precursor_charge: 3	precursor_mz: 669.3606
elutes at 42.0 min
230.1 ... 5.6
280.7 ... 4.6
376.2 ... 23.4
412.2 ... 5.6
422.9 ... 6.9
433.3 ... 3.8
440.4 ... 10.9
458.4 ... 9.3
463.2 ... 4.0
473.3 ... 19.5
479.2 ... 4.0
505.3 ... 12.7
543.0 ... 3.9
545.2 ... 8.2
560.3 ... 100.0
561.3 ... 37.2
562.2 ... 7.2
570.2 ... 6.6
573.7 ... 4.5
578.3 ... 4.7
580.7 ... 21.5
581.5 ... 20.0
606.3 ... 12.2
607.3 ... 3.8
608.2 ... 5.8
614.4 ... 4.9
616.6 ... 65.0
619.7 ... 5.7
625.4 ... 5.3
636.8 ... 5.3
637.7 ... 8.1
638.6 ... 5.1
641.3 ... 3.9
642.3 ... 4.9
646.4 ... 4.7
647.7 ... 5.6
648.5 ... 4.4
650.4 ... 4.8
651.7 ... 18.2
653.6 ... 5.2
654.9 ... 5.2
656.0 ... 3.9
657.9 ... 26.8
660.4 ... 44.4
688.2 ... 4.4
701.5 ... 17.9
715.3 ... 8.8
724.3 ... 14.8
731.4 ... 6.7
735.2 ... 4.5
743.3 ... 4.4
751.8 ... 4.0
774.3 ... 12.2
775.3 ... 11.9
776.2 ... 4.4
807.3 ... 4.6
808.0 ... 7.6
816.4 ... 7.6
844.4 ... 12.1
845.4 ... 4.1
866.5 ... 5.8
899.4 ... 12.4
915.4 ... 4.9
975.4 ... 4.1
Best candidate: (tmt)-DMQGLSLDAASQPSK(tmt) 0.99
PTMs: a TMT 6/10/11-plex tag on the N-terminus and a TMT 6/10/11-plex tag on K15 | Elemental formula: C79[13C]8H146N20[15N]2O29S | Mass error: +2.2 ppm | Matched intensity: 43% | Bonds covered: 7 of 14 | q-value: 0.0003 | Order not fixed by the main ion series: D1-L5, S6-D8, A10-S11
Fragment assignments: y1 376.2, y2 463.2, y3 560.3, y4 688.2, b5 774.3, b8++ 545.2, b9++ 580.7, b12++ 724.3, y7-H2O 899.4, b6-NH3 844.4, y10++ or b10++ 616.6, y3 iso1 561.3, b6-NH3 iso1 845.4

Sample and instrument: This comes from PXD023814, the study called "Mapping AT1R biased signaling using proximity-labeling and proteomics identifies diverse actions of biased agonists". Source species: Homo sapiens. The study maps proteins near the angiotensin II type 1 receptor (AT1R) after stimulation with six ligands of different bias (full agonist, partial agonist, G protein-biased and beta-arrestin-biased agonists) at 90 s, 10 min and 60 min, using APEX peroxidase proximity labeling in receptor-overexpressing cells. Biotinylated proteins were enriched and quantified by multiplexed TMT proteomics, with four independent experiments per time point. The sample: material: cells (streptavidin-enriched proximity-labeled proteins); genotype: doxycycline-inducible AT1R-APEX overexpression; extract: biotin-streptavidin enrichment; method: TMT multiplexed labeling, Orbitrap. Enzymatic digestion was performed using trypsin. Peptide fragmentation: CID. Expect fragment mass errors of up to 0.5 m/z.